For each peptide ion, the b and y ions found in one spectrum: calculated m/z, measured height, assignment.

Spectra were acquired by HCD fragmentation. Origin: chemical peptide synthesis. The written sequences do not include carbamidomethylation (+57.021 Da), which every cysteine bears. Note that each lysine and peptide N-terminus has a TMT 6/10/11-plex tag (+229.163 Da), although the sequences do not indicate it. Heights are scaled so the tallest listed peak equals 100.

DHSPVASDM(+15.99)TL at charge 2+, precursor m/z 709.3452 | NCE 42
<pre>
(132.102,10) [y1]
(233.150,10) [y2]
(345.197,44) [b1]
(380.185,2) [y3]
(383.208,44) [b5++]
(418.727,16) [b6++]
(462.243,3) [b7++]
(482.256,49) [b2]
(519.756,19) [b8++]
(569.288,100) [b3]
(593.274,1) [b9++]
(666.341,10) [b4]
(765.409,25) [b5]
(836.446,13) [b6]
(923.478,2) [b7]
(1038.505,9) [b8]
</pre>

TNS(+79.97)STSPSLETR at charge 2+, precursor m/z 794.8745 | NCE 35
<pre>
(175.119,45) [y1]
(276.167,100) [y2]
(331.218,28) [b1]
(395.209,1) [y7++]
(405.209,6) [y3]
(445.261,21) [b2]
(518.293,5) [y4]
(605.325,2) [y5]
(702.378,38) [y6]
(789.410,36) [y7]
(887.371,2) [b6]
(890.458,9) [y8]
(977.490,26) [y9]
(1313.582,3) [b10]
</pre>

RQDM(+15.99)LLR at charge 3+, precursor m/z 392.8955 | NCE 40
<pre>
(175.119,60) [y1]
(193.639,15) [b1++]
(257.669,8) [b2++]
(288.203,39) [y2]
(315.182,100) [b3++]
(388.700,4) [b4++]
(401.287,23) [y3]
(445.242,1) [b5++]
(514.330,2) [b2]
(548.323,1) [y4]
(629.357,4) [b3]
</pre>

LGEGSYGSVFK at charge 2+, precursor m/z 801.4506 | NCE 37
<pre>
(343.254,71) [b1]
(376.276,95) [y1]
(400.276,36) [b2]
(523.344,100) [y2]
(529.318,64) [b3]
(586.340,30) [b4]
(622.413,29) [y3]
(673.372,47) [b5]
(709.445,25) [y4]
(766.466,50) [y5]
(836.435,28) [b6]
(893.457,30) [b7]
(929.529,23) [y6]
(980.489,57) [b8]
(1016.561,12) [y7]
(1073.583,31) [y8]
(1079.557,30) [b9]
(1202.625,7) [y9]
(1226.625,15) [b10]
(1259.647,39) [y10]
</pre>

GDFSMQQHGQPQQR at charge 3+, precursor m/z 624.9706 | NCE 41
<pre>
(175.119,28) [y1]
(287.192,4) [b1]
(303.178,7) [y2]
(402.219,47) [b2]
(425.718,7) [y7++]
(431.236,3) [y3]
(528.289,61) [y4]
(549.287,38) [b3]
(580.771,3) [b8++]
(609.282,6) [b9++]
(636.319,100) [b4]
(656.347,10) [y5]
(673.311,3) [b10++]
(713.369,86) [y6]
(767.360,40) [b5]
(850.428,33) [y7]
(895.418,35) [b6]
(978.486,12) [y8]
(1023.477,16) [b7]
(1106.545,4) [y9]
(1324.617,1) [y11]
</pre>

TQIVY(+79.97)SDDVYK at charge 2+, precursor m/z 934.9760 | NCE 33
<pre>
(331.218,48) [b1]
(376.276,100) [y1]
(459.276,90) [b2]
(539.339,72) [y2]
(572.361,78) [b3]
(638.407,98) [y3]
(671.429,64) [b4]
(753.434,72) [y4]
(868.461,15) [y5]
(914.459,20) [b5]
(955.493,32) [y6]
(1001.491,6) [b6]
(1116.518,34) [b7]
(1198.523,34) [y7]
(1231.545,47) [b8]
(1297.591,34) [y8]
(1330.613,22) [b9]
(1410.676,24) [y9]
(1493.676,16) [b10]
</pre>

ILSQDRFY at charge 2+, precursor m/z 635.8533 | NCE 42
<pre>
(182.081,17) [y1]
(329.150,22) [y2]
(343.254,89) [b1]
(456.338,77) [b2]
(471.782,38) [b6++]
(485.251,100) [y3]
(543.370,49) [b3]
(545.316,7) [b7++]
(671.429,27) [b4]
(728.336,6) [y5]
(786.456,87) [b5]
(815.368,34) [y6]
(928.452,63) [y7]
</pre>

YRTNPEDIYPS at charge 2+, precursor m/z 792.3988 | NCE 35
<pre>
(203.103,42) [y2]
(366.166,5) [y3]
(495.764,3) [b6++]
(549.335,1) [b2]
(553.277,100) [b7++]
(609.819,19) [b8++]
(691.351,9) [b9++]
(764.425,2) [b4]
(990.521,2) [b6]
(1105.548,22) [b7]
(1218.632,5) [b8]
(1381.695,3) [b9]
</pre>

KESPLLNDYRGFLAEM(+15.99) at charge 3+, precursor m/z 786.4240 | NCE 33
<pre>
(166.053,40) [y1]
(294.218,5) [b1++]
(295.096,8) [y2]
(358.739,39) [b2++]
(366.133,7) [y3]
(402.255,45) [b3++]
(450.781,7) [b4++]
(479.217,2) [y4]
(507.323,60) [b5++]
(563.865,33) [b6++]
(587.428,5) [b1]
(620.887,15) [b7++]
(678.400,100) [b8++]
(716.471,7) [b2]
(759.932,5) [b9++]
(777.885,2) [y13++]
(803.503,7) [b3]
(837.983,4) [b10++]
(866.493,2) [b11++]
(940.028,8) [b12++]
(996.570,14) [b13++]
(1002.471,14) [y8]
(1013.640,4) [b5]
(1032.088,15) [b14++]
(1096.609,14) [b15++]
(1117.498,2) [y9]
(1126.724,2) [b6]
(1231.541,7) [y10]
(1344.625,3) [y11]
(1355.793,4) [b8]
(1554.762,2) [y13]
</pre>

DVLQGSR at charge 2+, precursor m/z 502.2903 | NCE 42
<pre>
(175.119,75) [y1]
(262.151,8) [y2]
(319.172,13) [y3]
(345.197,75) [b1]
(444.266,100) [b2]
(447.231,13) [y4]
(557.350,78) [b3]
(560.315,17) [y5]
(659.383,86) [y6]
(685.408,24) [b4]
(742.430,22) [b5]
</pre>